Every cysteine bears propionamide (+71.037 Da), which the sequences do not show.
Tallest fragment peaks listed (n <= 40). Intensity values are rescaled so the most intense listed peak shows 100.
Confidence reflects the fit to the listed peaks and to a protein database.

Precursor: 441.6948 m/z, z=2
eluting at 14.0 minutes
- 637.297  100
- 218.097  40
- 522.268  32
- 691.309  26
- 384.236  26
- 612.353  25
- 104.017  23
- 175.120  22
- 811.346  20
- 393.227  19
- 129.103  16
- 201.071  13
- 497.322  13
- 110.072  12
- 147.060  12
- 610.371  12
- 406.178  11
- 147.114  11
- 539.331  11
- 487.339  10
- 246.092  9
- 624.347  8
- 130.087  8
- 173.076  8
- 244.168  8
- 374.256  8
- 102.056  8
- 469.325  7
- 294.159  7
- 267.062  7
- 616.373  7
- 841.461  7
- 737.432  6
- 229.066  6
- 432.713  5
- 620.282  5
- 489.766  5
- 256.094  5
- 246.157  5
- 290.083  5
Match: ACDEFAR (99%)
Modified residues: only the fixed ones; Molecular formula: C36H55N11O13S; Theoretical neutral mass: 881.3702 Da; Precursor mass error: +5.5 ppm; Matched intensity: 46%; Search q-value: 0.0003; From protein: DNA-binding transcriptional regulator, LysR family (SAMN02745219_01473, A0A1M6FHP0); Protein positions: 281-287; Stretches of unproven order: none
Fragment matches: E immonium (102.06), y1 (175.12), a2 (218.10), b2 (246.09), y2 (246.16), int CD (290.08), y3 (393.23), y6^2 (406.18), y4 (522.27), y5 (637.30), y6 (811.35)

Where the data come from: Species sampled: Desulfofundulus sp. TPOSR. Sample details: strain: TPOSR (DSM 110707); genome: GCF_011393055.1; material: cells; treatment: lactate (20 mM) as electron donor; time: mid-exponential phase. Digestion of the proteins employed trypsin. Precursors were fragmented using HCD; instrument: Orbitrap Exploris 480.